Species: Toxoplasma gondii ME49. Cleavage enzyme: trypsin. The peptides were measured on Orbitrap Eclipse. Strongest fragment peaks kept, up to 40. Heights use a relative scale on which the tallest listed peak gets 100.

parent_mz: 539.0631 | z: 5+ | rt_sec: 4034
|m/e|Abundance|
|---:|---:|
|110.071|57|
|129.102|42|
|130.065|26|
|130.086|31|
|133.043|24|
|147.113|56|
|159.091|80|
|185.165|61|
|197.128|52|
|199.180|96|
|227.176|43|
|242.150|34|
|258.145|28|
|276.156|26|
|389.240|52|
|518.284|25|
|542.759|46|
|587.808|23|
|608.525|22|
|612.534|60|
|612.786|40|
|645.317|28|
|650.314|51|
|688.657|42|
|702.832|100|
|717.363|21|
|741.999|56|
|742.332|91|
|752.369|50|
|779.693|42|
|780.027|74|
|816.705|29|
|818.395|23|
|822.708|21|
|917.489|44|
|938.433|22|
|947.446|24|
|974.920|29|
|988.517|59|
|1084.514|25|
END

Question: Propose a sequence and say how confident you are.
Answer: ILQLC(+57.02)DDREDVIHHENWELEK
Match probability: 0.99

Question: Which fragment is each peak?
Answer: 110.071 [imm. H] | 129.102 [y1-H2O] | 130.086 [y1-NH3] | 133.043 [imm. C(cam)] | 147.113 [y1] | 159.091 [imm. W] | 199.180 [a2] | 227.176 [b2] | 242.150 [int. LQ] | 258.145 [y2-H2O] | 276.156 [y2] | 389.240 [y3] | 518.284 [y4] | 542.759 [y8 2+] | 650.314 [y15 3+] | 688.657 [y16 3+] | 717.363 [y11 2+] | 741.999 [y17 3+] | 742.332 [y17 3+ isotope] | 779.693 [y18 3+] | 780.027 [y18 3+ isotope] | 818.395 [y6] | 947.446 [y7] | 1084.514 [y8]

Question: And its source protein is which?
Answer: 2-oxoglutarate dehydrogenase, mitochondrial (TGME49_244200, S8F732), residues 870 to 890.

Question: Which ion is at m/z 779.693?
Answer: Assignment for m/z 779.693: y18 3+, i.e. the last 18 residues (LCDDREDVIHHENWELEK), charge 3+.

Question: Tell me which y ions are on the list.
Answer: y1, y2, y3, y4, y6, y7, y8, y11, y15, y16, y17 and y18.